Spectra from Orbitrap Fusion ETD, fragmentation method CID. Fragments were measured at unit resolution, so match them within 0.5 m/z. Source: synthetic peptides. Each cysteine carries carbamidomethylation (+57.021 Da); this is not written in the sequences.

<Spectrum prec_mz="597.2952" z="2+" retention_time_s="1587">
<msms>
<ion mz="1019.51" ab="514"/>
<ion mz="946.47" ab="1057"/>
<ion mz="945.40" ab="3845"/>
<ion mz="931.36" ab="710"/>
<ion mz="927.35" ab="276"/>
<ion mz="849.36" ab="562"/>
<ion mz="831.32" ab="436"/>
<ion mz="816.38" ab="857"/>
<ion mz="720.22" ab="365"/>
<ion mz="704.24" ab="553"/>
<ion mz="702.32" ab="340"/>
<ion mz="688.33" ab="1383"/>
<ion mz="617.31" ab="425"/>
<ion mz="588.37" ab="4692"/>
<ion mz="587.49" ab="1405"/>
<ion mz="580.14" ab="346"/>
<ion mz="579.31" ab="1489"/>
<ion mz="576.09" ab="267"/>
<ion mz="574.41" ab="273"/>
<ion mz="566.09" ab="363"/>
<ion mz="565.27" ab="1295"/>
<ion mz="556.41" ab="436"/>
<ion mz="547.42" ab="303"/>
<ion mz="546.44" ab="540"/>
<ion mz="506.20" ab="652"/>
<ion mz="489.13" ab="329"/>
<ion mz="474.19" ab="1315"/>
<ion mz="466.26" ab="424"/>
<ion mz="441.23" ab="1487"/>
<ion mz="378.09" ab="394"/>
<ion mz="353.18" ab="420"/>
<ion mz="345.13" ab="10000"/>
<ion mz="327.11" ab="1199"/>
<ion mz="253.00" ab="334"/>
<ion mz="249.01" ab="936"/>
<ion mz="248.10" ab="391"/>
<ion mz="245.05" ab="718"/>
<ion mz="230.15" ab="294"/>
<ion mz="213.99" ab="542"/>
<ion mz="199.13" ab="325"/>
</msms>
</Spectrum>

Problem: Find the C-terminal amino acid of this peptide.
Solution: It is arginine (R).

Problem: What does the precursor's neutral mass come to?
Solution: Subtract 1.00728 from the m/z and multiply the result by 2: 1192.576 Da.

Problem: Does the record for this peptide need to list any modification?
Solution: Yes. Modification list: oxidation on M2.

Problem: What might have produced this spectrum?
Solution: TM[Oxidation]EQTLEGLR (99%)

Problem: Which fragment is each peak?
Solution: {"249.01": "b2", "327.11": "y3-H2O", "345.13": "y3", "378.09": "b3", "474.19": "y4", "489.13": "b4-NH3", "506.20": "b4", "588.37": "p-H2O 2+", "688.33": "y6", "702.32": "b6-H2O", "720.22": "b6", "816.38": "y7", "831.32": "b7-H2O", "849.36": "b7", "927.35": "y8-H2O", "945.40": "y8", "946.47": "y8 13C", "1019.51": "b9"}

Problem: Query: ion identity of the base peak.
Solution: That peak, m/z 345.13, is y3: the last 3 residues (GLR), charge 1+.

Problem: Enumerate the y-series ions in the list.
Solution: y3, y4, y6, y7 and y8.

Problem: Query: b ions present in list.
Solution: b2, b3, b4, b6, b7 and b9.